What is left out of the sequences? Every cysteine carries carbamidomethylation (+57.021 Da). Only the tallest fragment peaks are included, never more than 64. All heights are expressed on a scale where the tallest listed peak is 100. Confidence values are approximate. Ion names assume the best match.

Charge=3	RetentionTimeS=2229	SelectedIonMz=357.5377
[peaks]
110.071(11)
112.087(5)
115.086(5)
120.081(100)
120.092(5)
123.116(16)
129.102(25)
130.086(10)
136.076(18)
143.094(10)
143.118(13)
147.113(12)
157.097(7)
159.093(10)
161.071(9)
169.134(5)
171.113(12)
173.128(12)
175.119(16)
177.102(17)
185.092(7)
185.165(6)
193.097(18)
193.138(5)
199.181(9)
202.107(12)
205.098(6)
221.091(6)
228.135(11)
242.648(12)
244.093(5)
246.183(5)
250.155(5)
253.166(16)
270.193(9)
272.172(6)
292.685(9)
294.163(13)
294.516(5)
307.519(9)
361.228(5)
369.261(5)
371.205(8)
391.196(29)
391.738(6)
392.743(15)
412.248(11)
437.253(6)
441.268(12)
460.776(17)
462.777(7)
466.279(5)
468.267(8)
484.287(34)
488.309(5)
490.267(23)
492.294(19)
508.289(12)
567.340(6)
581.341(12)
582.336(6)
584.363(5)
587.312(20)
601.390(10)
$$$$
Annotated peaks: y1 +K 147.113, y3 +N[Ammonia-loss]F 391.196, y4 +V 490.267, y5++ +P 294.163, b2 +LR 270.193, b3 +V 369.261, b4 +D 484.287, b4++ 242.648, b5 +P 581.341, y1-H2O 129.102, y1-NH3 130.086, b2-NH3 253.166, b4-H2O 466.279, internal-RVD 371.205, imm R-NH3 112.087, imm F 120.081
Top candidate: LRVDPVN[Ammonia-loss]FK (prob. 70%)
Measured neutral mass: 1069.591 Da

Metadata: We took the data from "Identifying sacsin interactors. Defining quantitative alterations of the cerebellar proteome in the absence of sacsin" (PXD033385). Species in the dataset: Homo sapiens and Mus musculus. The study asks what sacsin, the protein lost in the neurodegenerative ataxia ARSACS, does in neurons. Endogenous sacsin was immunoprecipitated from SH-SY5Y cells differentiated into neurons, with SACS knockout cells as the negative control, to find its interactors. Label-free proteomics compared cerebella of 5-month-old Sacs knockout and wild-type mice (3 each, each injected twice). Recorded for this sample: strain: C57BL/6; material: cerebellum; genotype: wild type; extract: whole tissue lysate (8 M urea); method: Orbitrap Exploris 480. Digestion of the proteins employed trypsin. The fragmentation method was HCD.